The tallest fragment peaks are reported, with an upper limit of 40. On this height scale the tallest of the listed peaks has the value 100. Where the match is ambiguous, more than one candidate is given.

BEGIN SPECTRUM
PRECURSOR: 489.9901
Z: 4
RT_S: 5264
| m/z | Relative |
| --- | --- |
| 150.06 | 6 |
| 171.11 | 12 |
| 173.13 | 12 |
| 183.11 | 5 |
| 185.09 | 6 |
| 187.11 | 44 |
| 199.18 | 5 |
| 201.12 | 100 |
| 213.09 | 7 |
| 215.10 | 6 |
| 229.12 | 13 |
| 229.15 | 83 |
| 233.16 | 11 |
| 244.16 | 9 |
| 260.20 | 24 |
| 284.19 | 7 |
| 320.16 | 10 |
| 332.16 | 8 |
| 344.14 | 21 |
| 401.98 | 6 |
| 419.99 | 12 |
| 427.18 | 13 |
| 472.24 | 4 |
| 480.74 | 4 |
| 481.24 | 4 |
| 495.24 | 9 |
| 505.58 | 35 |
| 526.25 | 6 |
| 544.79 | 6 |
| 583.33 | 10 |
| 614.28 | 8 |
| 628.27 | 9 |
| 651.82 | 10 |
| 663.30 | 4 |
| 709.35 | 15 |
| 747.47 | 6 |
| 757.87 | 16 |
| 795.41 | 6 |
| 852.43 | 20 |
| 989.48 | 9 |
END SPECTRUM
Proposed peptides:
1) DIDVPDVDVHGPDWHLK, confident, 99%
PTMs: none; Calculated monoisotopic mass: 1955.9377 Da; Mass error: -3.3 ppm; Share of listed intensity explained: 59%; Backbone bonds with an ion: 11 of 16; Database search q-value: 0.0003
Peak identities: 185.09 -> int(PD-CO), 187.11 -> int(DV-CO), 201.12 -> a2+, 213.09 -> int(PD), 215.10 -> int(DV), 229.12 -> b2+, 260.20 -> y2+, 344.14 -> b3+, 495.24 -> y8++, 505.58 -> y13+++, 526.25 -> int(PDVDV), 544.79 -> y9++, 583.33 -> y4+, 651.82 -> y11++, 663.30 -> int(PDVDVH), 709.35 -> y12++, 757.87 -> y13++, 795.41 -> y6+, 852.43 -> y7+

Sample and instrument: Organism of origin: Cricetulus griseus. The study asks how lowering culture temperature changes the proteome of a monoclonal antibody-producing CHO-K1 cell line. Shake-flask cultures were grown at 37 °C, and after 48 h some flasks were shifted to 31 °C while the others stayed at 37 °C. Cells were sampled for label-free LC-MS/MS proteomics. Conditions of this sample: strain: CHO-K1 (monoclonal antibody producing); material: cells; medium: SFM-II; treatment: temperature shift to 31 °C. Digestion of the proteins employed trypsin. MS instrument: Orbitrap Eclipse | fragmentation: HCD.